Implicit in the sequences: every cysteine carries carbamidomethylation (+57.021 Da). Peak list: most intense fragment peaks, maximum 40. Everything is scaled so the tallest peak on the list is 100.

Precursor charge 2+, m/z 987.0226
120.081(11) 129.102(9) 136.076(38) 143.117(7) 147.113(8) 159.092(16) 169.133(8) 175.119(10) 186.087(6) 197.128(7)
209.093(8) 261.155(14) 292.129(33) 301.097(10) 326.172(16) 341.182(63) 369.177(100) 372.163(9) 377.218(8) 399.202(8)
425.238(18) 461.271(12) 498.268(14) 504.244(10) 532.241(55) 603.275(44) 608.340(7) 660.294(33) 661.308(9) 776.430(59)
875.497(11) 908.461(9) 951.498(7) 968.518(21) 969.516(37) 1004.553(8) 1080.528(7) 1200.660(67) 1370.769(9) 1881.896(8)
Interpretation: (pyro)-QSAVYAGLPVEVPAFTVNK - 0.99
Modified residues: cyclisation to pyroglutamate on the N-terminus
Formula: C92H141N21O27
Theoretical neutral mass: 1972.0306 Da
Error: +0.0 ppm
Share of listed intensity explained: 78%
Backbone bonds with an ion: 11 of 18
Measured neutral mass: 1972.031 Da
Order taken from the database: Q1-V4, P9-E11, P13-A14, T16-V17
Peak identities: 120.08 immonium F, 129.10 y(1)-H2O+, 136.08 immonium Y, 147.11 y(1)+, 169.13 int PV-CO, 197.13 int PV, 261.16 y(2)+, 292.13 int YAG, 326.17 int PVE, 341.18 a(4)+, 369.18 b(4)+, 425.24 int PVEV, 461.27 y(4)+, 504.24 a(5)+, 532.24 b(5)+, 603.28 b(6)+, 608.34 y(5)+, 660.29 b(7)+, 776.43 y(7)+, 875.50 y(8)+, 951.50 b(10)-H2O+, 1080.53 b(11)-H2O+, 1200.66 y(11)+, 1370.77 y(13)+

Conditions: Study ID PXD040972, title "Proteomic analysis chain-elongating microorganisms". The sample: organism: Clostridium kluyveri-dominated enrichment culture; material: cell pellet; medium: mineral medium. Protease: trypsin. The instrument was Q Exactive, and the fragmentation method was HCD.